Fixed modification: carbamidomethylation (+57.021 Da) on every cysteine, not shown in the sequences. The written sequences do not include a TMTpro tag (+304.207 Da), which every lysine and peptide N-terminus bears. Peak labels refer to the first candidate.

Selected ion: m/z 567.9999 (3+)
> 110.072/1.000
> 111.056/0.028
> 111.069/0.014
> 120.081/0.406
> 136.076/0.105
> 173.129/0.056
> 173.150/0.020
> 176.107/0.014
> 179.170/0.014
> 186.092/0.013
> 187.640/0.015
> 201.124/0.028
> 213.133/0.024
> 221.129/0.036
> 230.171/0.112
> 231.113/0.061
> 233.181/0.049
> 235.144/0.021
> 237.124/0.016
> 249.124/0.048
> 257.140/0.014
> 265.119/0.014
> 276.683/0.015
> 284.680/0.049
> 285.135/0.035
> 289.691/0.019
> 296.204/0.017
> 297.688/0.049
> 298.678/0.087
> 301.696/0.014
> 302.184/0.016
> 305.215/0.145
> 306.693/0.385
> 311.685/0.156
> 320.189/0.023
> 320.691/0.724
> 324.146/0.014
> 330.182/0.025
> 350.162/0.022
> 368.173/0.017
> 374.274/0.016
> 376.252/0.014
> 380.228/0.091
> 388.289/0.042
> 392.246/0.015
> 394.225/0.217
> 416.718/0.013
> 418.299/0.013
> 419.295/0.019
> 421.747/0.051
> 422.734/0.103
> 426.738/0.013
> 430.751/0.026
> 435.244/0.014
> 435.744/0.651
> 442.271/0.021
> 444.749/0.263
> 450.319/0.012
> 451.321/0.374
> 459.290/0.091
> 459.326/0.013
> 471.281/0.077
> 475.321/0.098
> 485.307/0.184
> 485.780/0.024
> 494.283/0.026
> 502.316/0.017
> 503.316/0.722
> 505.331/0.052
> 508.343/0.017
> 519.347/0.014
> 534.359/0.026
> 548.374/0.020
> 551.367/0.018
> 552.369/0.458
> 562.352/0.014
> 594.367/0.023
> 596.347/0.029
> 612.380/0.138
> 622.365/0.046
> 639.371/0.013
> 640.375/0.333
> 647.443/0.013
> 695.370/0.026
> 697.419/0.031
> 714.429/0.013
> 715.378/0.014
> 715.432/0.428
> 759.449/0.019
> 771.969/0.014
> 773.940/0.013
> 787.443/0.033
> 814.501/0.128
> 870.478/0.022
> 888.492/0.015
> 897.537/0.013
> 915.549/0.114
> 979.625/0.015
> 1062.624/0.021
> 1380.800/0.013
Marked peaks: imm(H) (110.072), b3^2+ (320.691), b2 (503.316), b5-H2O^2+ (435.744), y2 (552.369), y3 (715.432), imm(F) (120.081), y1 (451.321), b3 (640.375), b5^2+ (444.749), b4^2+ (394.225), b2-H2O (485.307), b3-H2O^2+ (311.685), cleaved tag (305.215), a3 (612.380), y4 (814.501), y5 (915.549), imm(Y) (136.076), a2 (475.321), int. FT-H2O (231.113), int. TV-CO (173.129), int. FT (249.124), b3-H2O (622.365), int. FT-CO (221.129), int. HF (285.135), b4 (787.443), y3-H2O (697.419), int. TV (201.124), b6^2+ (494.283), y2-H2O (534.359), b5-H2O (870.478), y6 (1062.624), a4 (759.449), a1 (374.274), int. YT-CO (237.124), b5 (888.492), int. HF-CO (257.140), int. YT (265.119), y5-H2O (897.537)
Possible sequences:
* PTHFTVYTK (0.99)
Chemical formula: C68[13C]14H126N14[15N]4O20
Theoretical neutral mass: 1700.9747 Da
Explained intensity: 78%
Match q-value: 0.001
Neutral mass: 1700.978 Da

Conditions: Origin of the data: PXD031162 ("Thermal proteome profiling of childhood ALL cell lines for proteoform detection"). Source organism: Homo sapiens. The sample: material: cells; health: childhood B cell precursor acute lymphoblastic leukemia; extract: soluble protein after heat treatment; fraction: 57. For digestion, trypsin was used. MS2 spectra: HCD, acquired on Q Exactive HF.